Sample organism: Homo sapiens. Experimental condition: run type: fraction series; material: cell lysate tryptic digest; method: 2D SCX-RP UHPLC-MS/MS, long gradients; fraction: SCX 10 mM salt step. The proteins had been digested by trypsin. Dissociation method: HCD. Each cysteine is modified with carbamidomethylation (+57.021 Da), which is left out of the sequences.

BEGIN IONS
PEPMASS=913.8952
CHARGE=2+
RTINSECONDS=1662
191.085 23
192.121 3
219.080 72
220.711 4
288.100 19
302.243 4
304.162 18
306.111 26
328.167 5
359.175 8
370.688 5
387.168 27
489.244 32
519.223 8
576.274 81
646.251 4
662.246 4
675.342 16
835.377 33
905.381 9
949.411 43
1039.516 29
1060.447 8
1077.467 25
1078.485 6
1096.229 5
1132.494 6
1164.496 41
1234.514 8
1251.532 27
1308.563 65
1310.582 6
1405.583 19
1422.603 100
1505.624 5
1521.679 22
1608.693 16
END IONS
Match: M[Oxidation]ASVNGSSQNCVSGQER, firm, 99%
PTMs: oxidation on M1 | Formula: C68H115N25O30S2 | Explained intensity: 90% | Species: Homo sapiens | Observed mass: 1825.776 Da | Order taken from the database: M1-A2, G6-S7, G14-Q15, E16-R17
Fragment annotation: {"304.162": "y2", "489.244": "y4", "576.274": "y5", "675.342": "y6", "835.377": "y7", "949.411": "y8", "1077.467": "y9", "1164.496": "y10", "1308.563": "y12", "1422.603": "y13", "1521.679": "y14", "1608.693": "y15", "219.080": "b2", "306.111": "b3", "519.223": "b5", "1251.532": "b12", "1060.447": "y9-17", "1234.514": "y11-17", "1405.583": "y13-17", "288.100": "b3-18", "387.168": "b4-18", "646.251": "b7-17", "1505.624": "b15-18", "191.085": "a2", "905.381": "precursor-17(2+)"}